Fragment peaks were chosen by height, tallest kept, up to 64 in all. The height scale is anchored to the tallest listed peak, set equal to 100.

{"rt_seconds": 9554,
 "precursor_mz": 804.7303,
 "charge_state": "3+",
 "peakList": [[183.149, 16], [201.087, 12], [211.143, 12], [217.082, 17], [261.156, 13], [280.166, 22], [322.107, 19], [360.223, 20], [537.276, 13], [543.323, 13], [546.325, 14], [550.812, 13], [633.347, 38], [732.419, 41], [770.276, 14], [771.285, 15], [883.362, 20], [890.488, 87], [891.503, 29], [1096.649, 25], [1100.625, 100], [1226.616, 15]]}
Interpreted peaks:
- 183.149: int PL-28
- 211.143: int PL
- 217.082: int SE
- 261.156: y2
- 322.107: b3
- 360.223: y3
- 546.325: y5
- 550.812: y11^2
- 633.347: y6
- 732.419: y7
- 770.276: b7
- 883.362: b8
- 890.488: y9
- 1100.625: y11
Candidates: {"SSM[+15.9949]M[+15.9949]PGFLSEVNPLSAVSSVVNK": 0.90}
PTMs: oxidation on M3 and oxidation on M4
Theoretical neutral mass: 2411.1712 Da
Precursor mass error: -0.9 ppm
Matched intensity: 75%
Bonds covered: 10 of 22
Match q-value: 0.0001
Residues the ladder does not order: S1-M3, M4-F7, S9-N12, P13-L14, S15-A16, S19-V20, N22-K23

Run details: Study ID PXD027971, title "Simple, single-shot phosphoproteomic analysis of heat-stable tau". The study's record names Macaca mulatta and Rattus norvegicus. Sample conditions: material: dorsolateral prefrontal cortex; time: 7 years of age; age group: young; extract: heat-stable fraction, total lysate (unenriched). The protein sample was treated with trypsin for digestion. Instrument of acquisition: Q Exactive.